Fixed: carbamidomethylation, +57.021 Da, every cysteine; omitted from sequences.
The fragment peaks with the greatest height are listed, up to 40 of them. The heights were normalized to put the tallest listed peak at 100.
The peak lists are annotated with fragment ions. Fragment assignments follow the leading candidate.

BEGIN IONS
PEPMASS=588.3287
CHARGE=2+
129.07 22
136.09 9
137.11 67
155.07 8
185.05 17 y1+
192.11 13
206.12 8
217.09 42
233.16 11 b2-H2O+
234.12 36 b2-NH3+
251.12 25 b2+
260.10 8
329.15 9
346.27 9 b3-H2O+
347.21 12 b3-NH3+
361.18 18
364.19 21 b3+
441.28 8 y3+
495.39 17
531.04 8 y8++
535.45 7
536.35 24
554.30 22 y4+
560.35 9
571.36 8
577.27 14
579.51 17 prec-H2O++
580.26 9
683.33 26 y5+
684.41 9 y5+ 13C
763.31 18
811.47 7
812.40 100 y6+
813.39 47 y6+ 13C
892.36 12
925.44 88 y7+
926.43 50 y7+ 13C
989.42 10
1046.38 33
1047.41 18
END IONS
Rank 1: NK[Label:13C(6)15N(2)]IEELQQR[Label:13C(6)15N(4)]
Probability correct: 0.99
Modified residues: a heavy SILAC label on K2 and a heavy SILAC label on R9 | Share of listed intensity explained: 56% | Source protein: GRIP1-associated protein 1 (GRIPAP1, Q4V328) | Location: 258-266 | Organism: Homo sapiens | Precursor neutral mass: 1174.643 Da

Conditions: Biological source: Homo sapiens. What were the spectra measured on? Orbitrap Fusion. Low-resolution MS/MS; allow 0.5 m/z on fragment masses.